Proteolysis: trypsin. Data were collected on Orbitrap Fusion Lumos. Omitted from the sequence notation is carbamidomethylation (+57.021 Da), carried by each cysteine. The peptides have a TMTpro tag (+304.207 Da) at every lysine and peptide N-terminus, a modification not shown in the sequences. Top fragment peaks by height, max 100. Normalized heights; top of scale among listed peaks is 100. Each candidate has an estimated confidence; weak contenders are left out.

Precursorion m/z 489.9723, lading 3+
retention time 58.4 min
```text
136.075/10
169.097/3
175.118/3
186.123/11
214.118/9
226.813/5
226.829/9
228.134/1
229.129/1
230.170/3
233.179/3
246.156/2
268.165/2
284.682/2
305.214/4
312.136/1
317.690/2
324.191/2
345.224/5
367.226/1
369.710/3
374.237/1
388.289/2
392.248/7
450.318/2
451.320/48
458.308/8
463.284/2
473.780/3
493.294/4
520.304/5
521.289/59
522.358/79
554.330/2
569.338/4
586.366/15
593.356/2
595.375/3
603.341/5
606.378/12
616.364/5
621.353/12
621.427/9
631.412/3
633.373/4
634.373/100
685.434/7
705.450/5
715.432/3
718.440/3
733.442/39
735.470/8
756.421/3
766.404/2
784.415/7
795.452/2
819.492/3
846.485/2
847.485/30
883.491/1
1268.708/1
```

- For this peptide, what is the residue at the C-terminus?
  The residue is lysine (K).

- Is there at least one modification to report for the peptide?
  No, there is none to report.

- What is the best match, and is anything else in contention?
  SELVNVAK
Probability: 0.99

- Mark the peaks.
  186.12: int. VN-CO | 214.12: int. VN | 305.21: tag ion | 392.25: b1 | 451.32: y1 | 493.29: a2 | 521.29: b2 | 522.36: y2 | 606.38: a3 | 616.36: b3-H2O | 621.43: y3 | 634.37: b3 | 705.45: a4 | 715.43: b4-H2O | 718.44: y4-NH3 | 733.44: b4 | 735.47: y4 | 819.49: a5 | 847.49: b5
Likely co-fragmented peptide: SAGTYVQIVAR, charge 3, m/z 490.29; its peaks: 175.12: y1 | 246.16: y2 | 345.22: y3 | 458.31: y4 | 463.28: b2 | 520.30: b3 | 586.37: y5 | 621.35: b4 | 685.43: y6 | 784.42: b5 | 883.49: b6